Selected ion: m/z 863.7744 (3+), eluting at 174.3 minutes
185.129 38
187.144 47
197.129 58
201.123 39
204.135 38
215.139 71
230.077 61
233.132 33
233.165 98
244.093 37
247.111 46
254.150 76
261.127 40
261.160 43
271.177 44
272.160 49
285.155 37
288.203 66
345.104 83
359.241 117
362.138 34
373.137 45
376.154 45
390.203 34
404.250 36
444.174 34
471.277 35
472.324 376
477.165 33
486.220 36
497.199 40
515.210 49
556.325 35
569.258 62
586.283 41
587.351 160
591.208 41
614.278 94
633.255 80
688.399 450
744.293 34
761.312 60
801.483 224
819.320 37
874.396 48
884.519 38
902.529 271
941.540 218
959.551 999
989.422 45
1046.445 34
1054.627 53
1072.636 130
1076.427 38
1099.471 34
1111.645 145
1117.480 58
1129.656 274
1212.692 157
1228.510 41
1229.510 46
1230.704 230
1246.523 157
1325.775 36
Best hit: GINDDVM[+15.9949]IDGAEITGLGTLTDIAIR
Assignment confidence: 0.99
Calculated monoisotopic mass: 2588.3003 Da
Cleavages seen: 20 of 24
Taxon: Chlorobaculum tepidum
Measured neutral mass: 2588.301 Da
Stretches of unproven order: G1-N3, I24-R25
Ions assigned: 959.55 y9, 688.40 y6, 472.32 y4, 1129.66 y11, 902.53 y8, 1230.70 y12, 801.48 y7, 941.54 y9-H2O, 587.35 y5, 1212.69 y12-H2O, 1246.52 b12, 1111.65 y11-H2O, 1072.64 y10, 359.24 y3, 614.28 b6, 345.10 internal NDD, 254.15 internal ITG-H2O, 215.14 internal IT, 288.20 y2, 230.08 internal ND, 761.31 b7, 1117.48 b11, 197.13 internal IT-H2O, 1054.63 y10-H2O, 272.16 internal ITG, 515.21 b5, 874.40 b8, 187.14 internal IT-CO, 247.11 internal VM[+15.9949], 1229.51 b12-H2O isotope, 373.14 internal DGAE, 989.42 b9, 376.15 internal M[+15.9949]ID, 271.18 y2-NH3, 1228.51 b12-H2O, 586.28 a6, 261.13 internal M[+15.9949]I, 497.20 b5-H2O, 884.52 y8-H2O, 185.13 internal IA, 285.16 b3, 244.09 internal DGA, 1325.78 y13-H2O, 471.28 y9-H2O++, 556.33 y11-H2O++, 1046.45 b10, 744.29 b7-NH3, 1099.47 b11-H2O, 362.14 internal DVM[+15.9949], 444.17 internal NDDV, 477.17 internal DDVM[+15.9949], 233.13 internal M[+15.9949]I-CO

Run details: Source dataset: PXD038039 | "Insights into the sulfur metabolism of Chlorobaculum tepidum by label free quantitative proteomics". Sample species: Chlorobaculum tepidum TLS. Recorded for this sample: material: whole cell lysate; time: 20 hours post incubation. The digest was prepared with trypsin. Fragmentation was carried out by HCD.